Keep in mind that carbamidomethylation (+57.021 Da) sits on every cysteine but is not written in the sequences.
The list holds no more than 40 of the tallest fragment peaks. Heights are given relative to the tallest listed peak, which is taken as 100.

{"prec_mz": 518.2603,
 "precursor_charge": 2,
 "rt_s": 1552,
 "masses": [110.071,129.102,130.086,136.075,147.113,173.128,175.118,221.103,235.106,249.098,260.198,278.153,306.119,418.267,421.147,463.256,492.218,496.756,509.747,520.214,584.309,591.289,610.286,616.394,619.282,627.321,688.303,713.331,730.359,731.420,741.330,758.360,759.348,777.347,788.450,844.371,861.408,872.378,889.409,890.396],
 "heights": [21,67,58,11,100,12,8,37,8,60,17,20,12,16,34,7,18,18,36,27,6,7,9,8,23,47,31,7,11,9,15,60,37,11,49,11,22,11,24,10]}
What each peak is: 147.113 [y1+ +K]; 278.153 [y2+ +M]; 627.321 [b5+]; 758.360 [b6+ +M]; 889.409 [b7+ +M]; 129.102 [y1-H2O+]; 130.086 [y1-NH3+]; 741.330 [b6-NH3+]; 872.378 [b7-NH3+]; 861.408 [a7+]; 509.747 [prec-NH3++]
ID: [+43.0058]-RLQGEMMK (very low, 30%)

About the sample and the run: Species in the dataset: Homo sapiens and Mus musculus. Experimental condition: strain: C57BL/6; material: cerebellum; genotype: Sacs knockout; extract: whole tissue lysate (8 M urea); method: Orbitrap Exploris 480. Proteolysis: trypsin. The fragments were produced by HCD.